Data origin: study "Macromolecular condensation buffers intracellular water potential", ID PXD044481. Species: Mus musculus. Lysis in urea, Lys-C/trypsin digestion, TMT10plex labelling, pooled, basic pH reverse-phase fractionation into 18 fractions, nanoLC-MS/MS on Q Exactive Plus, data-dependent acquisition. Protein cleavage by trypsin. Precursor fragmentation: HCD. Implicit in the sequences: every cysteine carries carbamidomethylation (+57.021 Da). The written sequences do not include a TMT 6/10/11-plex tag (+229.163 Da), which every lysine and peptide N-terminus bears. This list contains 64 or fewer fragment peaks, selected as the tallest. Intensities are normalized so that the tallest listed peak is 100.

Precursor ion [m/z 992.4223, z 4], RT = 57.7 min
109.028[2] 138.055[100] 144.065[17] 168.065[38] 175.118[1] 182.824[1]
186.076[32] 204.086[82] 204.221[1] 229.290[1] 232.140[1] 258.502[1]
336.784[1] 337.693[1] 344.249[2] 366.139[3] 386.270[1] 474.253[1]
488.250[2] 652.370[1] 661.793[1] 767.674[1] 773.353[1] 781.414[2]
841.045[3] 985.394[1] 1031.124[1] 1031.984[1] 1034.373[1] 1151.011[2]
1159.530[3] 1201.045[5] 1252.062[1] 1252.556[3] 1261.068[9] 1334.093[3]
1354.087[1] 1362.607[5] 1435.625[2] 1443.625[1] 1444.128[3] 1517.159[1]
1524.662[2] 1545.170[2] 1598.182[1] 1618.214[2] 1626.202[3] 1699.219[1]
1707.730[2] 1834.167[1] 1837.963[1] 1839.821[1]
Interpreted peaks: 175.12: y1+ +R; 232.14: y2+ +G; 985.39: y8+; 386.27: b1+ +R; 652.37: b3+ +HE; 781.41: b4+ +E; 488.25: b6++ +GH; 138.06: HexNAc fragment oxonium; 144.07: HexNAc fragment oxonium; 168.07: HexNAc-2H2O oxonium; 186.08: HexNAc-H2O oxonium; 204.09: HexNAc oxonium; 366.14: HexHexNAc oxonium; 773.35: Y0+++; 841.05: Y1+++; 1159.53: Y0++; 1261.07: Y1++; 1334.09: Y1+Fuc++; 1362.61: Y2++; 1435.63: Y2+Fuc++; 1443.63: Y3++; 1524.66: Y4++; 1444.13: Y3++ isotope
Match: RHEEGHMLN(HexNAc5Hex3Fuc1)CTCFGQGR as its M+1 isotope
Assignment confidence: good
Theoretical neutral mass: 3964.6598 Da | Bonds covered: 7 of 16 | Protein's organism: Mus musculus